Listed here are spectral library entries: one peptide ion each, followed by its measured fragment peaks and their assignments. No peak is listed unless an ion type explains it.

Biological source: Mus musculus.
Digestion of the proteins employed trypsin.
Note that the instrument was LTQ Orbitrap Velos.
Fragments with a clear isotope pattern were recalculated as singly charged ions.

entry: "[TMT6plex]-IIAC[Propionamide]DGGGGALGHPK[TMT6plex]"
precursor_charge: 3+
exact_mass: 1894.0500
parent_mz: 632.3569
peakList:
- [110.07, 37, "immonium H"]
- [167.09, 7, "int GH-CO"]
- [172.07, 1, "int GGG"]
- [195.09, 5, "int GH"]
- [230.17, 7, "intact tag"]
- [237.17, 2, "y2++"]
- [308.17, 2, "int LGH"]
- [315.26, 3, "a1"]
- [334.21, 5, "y4++"]
- [343.26, 6, "b1"]
- [376.28, 6, "y1"]
- [390.75, 5, "y5++"]
- [426.28, 1, "y6++"]
- [456.34, 7, "b2"]
- [473.33, 100, "y2"]
- [483.29, 1, "y8++"]
- [527.38, 7, "b3"]
- [610.39, 11, "y3"]
- [667.41, 16, "y4"]
- [701.42, 3, "b4"]
- [720.38, 1, "y13++"]
- [780.50, 3, "y5"]
- [816.45, 10, "b5"]
- [873.47, 2, "b6"]
- [930.50, 6, "b7"]
- [987.52, 9, "b8"]
- [1026.53, 1, "b9-H2O"]
- [1044.54, 16, "b9"]
- [1079.62, 2, "y10"]
- [1115.58, 21, "b10"]
- [1228.67, 9, "b11"]
- [1285.68, 23, "b12"]
- [1394.74, 10, "a13"]
- [1422.74, 6, "b13"]
- [1895.07, 46, "prec"]
Conf.: 0.99

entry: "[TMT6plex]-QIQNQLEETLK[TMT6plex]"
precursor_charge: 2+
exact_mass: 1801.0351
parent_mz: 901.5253
peakList:
- [230.17, 51, "intact tag"]
- [330.24, 15, "a1"]
- [358.23, 58, "b1"]
- [376.28, 31, "y1"]
- [471.31, 17, "b2"]
- [489.35, 9, "y2"]
- [590.42, 17, "y3"]
- [841.47, 17, "b5"]
- [848.51, 19, "y5"]
- [961.59, 15, "y6"]
- [1313.70, 10, "b9"]
- [1444.81, 12, "y10"]
- [1802.06, 100, "prec"]
Conf.: 0.99